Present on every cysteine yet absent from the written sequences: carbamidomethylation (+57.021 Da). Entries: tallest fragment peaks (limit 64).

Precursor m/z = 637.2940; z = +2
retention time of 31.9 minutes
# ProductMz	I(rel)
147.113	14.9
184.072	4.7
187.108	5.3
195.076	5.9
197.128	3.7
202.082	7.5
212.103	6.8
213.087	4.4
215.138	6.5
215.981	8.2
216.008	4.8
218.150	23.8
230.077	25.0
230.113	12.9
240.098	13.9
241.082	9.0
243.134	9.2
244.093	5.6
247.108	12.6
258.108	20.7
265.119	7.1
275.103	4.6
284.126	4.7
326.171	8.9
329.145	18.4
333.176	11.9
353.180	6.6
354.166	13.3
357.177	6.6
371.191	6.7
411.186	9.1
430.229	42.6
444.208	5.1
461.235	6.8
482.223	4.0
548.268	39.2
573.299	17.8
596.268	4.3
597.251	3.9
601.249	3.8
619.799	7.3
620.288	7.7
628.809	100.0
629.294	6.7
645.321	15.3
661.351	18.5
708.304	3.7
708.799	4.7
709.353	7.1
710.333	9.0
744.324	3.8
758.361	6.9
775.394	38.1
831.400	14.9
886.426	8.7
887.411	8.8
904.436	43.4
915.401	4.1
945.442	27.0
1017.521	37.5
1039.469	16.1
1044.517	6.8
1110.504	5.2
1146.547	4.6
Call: NDVNWSQPGEK 99%
Chemical formula: C54H80N16O20; Share of listed intensity explained: 23%; Bond coverage: 7 of 10; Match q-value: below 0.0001
Peaks accounted for: 147.11 (y1); 202.08 (a2); 230.08 (b2); 284.13 (internal PGE); 329.15 (b3); 333.18 (y3); 430.23 (y4); 645.32 (y6); 831.40 (y7); 945.44 (y8); 1044.52 (y9)

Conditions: Species of origin: Bos taurus. Holstein bull calves were fed a high or moderate plane of nutrition for the first 12 weeks of life. Testes parenchyma proteomes were compared to see how early life nutrition affects testicular development. The sample: material: testes parenchyma. Protein cleavage by trypsin. Instrument used: Q Exactive. Fragmentation used: HCD.